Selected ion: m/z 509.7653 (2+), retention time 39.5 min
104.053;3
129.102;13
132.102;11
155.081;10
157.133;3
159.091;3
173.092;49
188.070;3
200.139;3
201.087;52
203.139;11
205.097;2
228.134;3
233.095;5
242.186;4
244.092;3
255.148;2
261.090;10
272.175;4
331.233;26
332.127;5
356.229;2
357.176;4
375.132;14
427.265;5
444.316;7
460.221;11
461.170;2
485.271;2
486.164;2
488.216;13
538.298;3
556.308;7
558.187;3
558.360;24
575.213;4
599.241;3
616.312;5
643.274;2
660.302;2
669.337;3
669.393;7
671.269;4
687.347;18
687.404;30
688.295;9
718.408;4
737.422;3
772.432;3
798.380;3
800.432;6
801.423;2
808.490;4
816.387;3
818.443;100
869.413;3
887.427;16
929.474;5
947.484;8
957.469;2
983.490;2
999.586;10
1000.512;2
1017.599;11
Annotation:
mz,ion
132.102,y1
203.139,y2
331.233,y3
444.316,y4
558.360,y5
687.404,y6
818.443,y7
947.484,y8
201.087,b2
332.127,b3
461.170,b4
575.213,b5
688.295,b6
816.387,b7
887.427,b8
669.393,y6-18
800.432,y7-18
801.423,y7-17
929.474,y8-18
558.187,b5-17
671.269,b6-17
798.380,b7-18
869.413,b8-18
173.092,a2
660.302,a6
200.139,int(KA)
228.134,int(NI)
233.095,int(EM-28)
242.186,int(IK)
244.092,int(EN)
261.090,int(EM)
356.229,int(NIK)
357.176,int(ENI)
375.132,int(MEN)
427.265,int(NIKA)
485.271,int(ENIK)
488.216,int(MENI)
104.053,immonium M
Match: AEMENIKAI (confidence 99%)
Formula: C43H75N11O15S
Calculated monoisotopic mass: 1017.5165 Da
Intensity explained: 78%
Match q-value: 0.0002
Source protein: Rab GTPase-binding effector protein 1 (RABEP1, Q15276)
Protein positions: 83-91
Neutral mass: 1017.516 Da

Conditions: The sample is from Homo sapiens. Experimental condition: strain: C8166; material: T cell line cells; treatment: HIV-1 IIIB infection; extract: HLA class I-bound peptides (W6/32 immunoprecipitation). No protease digestion was performed before the peptides were measured. MS instrument: Orbitrap Fusion Lumos.